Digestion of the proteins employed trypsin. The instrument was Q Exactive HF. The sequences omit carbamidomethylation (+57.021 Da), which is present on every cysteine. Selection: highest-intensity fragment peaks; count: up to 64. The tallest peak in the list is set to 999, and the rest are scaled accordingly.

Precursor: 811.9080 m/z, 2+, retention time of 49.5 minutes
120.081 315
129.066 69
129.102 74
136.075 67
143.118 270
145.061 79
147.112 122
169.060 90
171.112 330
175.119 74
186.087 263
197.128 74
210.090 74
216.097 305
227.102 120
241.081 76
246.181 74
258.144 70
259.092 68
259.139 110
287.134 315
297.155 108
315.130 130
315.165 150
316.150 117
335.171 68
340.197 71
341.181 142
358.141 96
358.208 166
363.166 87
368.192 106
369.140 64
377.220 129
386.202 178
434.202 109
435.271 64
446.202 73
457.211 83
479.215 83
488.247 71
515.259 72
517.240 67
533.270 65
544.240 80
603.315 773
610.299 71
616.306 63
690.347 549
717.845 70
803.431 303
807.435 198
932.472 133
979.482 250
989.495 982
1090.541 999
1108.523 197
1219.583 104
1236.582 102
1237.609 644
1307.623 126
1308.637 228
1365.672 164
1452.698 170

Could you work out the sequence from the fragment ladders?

The precursor's neutral mass is 1621.801 Da, given m/z 811.9080 and charge 2+.

y ladder from the C-terminus, baseline water + proton = 19.018:
y1 147.112: +128.094 = K
y2 246.181: +99.069 = V
y3 377.220: +131.039 = M
y5 603.315: +226.095 = perhaps E + P (order unknown)
y6 690.347: +87.032 = S
y7 803.431: +113.084 = L/I
y8 932.472: +129.041 = E
y9 989.495: +57.023 = G
y10 1090.541: +101.046 = T
y11 1237.609: +147.068 = F
y12 1308.637: +71.028 = A
y13 1365.672: +57.035 = G
y14 1452.698: +87.026 = S
Delta (MH+ - last y): 170.11 = perhaps A + V, or G + L/I (order unknown)

b ladder from the N-terminus, baseline proton = 1.007:
b2 171.112: +170.105 = perhaps A + V, or G + L/I (order unknown)
b3 258.144: +87.032 = S
b4 315.165: +57.021 = G
b5 386.202: +71.037 = A
b6 533.270: +147.068 = F

Together the steps give (170.105 Da)SGAFTGELS(226.095 Da)MVK, with each open stretch written as its mass. L = Leu or Ile.

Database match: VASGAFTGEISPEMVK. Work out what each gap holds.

VA weighs 170.106, for the gap of 170.105.
PE weighs 226.095, for the gap of 226.095.
Total: 1621.802 Da calculated, 1621.801 Da from the precursor.

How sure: 0.99
Fragment annotation: 120.081 -> immonium F, 129.066 -> int GA, 129.102 -> y(1)-H2O, 143.118 -> a(2), 145.061 -> int SG, 147.112 -> y(1), 171.112 -> b(2), 216.097 -> int ASG, 227.102 -> int PE, 246.181 -> y(2), 258.144 -> b(3), 287.134 -> int ASGA, 297.155 -> b(4)-H2O, 315.165 -> b(4), 358.141 -> int PEM, 358.208 -> a(5), 363.166 -> int SGAF, 368.192 -> b(5)-H2O, 377.220 -> y(3), 386.202 -> b(5), 457.211 -> int PEMV, 488.247 -> y(4)-H2O, 515.259 -> b(6)-H2O, 533.270 -> b(6), 603.315 -> y(5), 610.299 -> y(11)-H2O++, 616.306 -> b(7)-H2O, 690.347 -> y(6), 717.845 -> y(14)-H2O++, 803.431 -> y(7), 932.472 -> y(8), 989.495 -> y(9), 1090.541 -> y(10), 1237.609 -> y(11), 1308.637 -> y(12), 1365.672 -> y(13), 1452.698 -> y(14)